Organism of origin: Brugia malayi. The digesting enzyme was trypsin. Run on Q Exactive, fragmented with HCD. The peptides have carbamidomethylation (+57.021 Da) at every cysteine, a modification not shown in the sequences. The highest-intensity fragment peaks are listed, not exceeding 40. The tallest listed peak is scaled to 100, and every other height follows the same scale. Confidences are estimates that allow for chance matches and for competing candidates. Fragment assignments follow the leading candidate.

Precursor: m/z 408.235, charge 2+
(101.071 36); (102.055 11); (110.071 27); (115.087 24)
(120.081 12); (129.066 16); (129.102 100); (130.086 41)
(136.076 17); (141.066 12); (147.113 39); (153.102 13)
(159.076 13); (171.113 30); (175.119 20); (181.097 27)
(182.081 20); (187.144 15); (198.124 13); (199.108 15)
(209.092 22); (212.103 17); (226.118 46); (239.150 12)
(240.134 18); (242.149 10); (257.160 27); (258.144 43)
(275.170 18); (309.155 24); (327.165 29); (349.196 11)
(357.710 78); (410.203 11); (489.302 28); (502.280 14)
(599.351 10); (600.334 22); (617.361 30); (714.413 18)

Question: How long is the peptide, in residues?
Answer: It contains 7 residues.

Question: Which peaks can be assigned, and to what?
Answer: 101.071 is immonium Q; 129.102 is y1-18; 130.086 is y1-17; 147.113 is y1; 171.113 is a2; 181.097 is b2-18; 198.124 is internal PQ-28; 199.108 is b2; 226.118 is internal PQ; 242.149 is internal IQ; 257.160 is y2-18; 258.144 is y2-17; 275.170 is y2; 309.155 is b3-18; 327.165 is b3; 349.196 is y6-17^2; 357.710 is y6^2; 410.203 is b4-18; 489.302 is y4; 599.351 is y5-18; 600.334 is y5-17; 617.361 is y5; 714.413 is y6

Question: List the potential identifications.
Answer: TPQTIQK
Conf.: confident
Next best: none